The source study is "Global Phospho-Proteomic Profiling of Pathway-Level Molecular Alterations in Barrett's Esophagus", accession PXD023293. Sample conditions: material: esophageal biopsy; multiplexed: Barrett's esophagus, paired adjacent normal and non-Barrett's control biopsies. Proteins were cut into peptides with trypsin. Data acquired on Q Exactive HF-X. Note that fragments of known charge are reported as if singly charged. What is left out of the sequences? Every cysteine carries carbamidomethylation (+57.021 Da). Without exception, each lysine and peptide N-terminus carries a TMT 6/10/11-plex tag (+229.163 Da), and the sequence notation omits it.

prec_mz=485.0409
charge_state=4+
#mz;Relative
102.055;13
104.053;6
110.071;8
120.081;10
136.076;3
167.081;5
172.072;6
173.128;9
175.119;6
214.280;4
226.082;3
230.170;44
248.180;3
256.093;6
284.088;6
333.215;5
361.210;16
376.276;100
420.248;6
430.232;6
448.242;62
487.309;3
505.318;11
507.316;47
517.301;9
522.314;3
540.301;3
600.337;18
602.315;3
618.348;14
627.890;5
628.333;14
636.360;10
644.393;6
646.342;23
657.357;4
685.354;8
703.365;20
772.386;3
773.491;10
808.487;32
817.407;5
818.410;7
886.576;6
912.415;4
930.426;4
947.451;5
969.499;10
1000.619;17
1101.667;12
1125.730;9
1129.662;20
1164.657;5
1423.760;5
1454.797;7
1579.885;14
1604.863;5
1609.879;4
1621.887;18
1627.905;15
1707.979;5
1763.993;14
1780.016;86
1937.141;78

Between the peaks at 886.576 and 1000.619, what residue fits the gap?
Peak-to-peak difference 114.043; matches asparagine (N), residue mass 114.043.

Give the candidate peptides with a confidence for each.
  GKELNEFREK 99%

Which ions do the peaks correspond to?
102.055 Imm-E, 120.081 Imm-F, 230.170 whole tag, 376.276 y1, 487.309 y2-H2O, 505.318 y2, 644.393 y3-NH3, 773.491 b3, 808.487 y4, 886.576 b4, 1000.619 b5, 1101.667 a6, 1129.662 b6, 1164.657 y7, 1937.141 precursor

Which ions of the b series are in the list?
b3, b4, b5 and b6.

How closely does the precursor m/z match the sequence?
The theoretical value, m/z 485.0410, yields a relative error of -0.3 ppm.

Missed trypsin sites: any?
Uncut after K2 and R8; total 2.

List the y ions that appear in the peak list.
y1, y2, y4 and y7.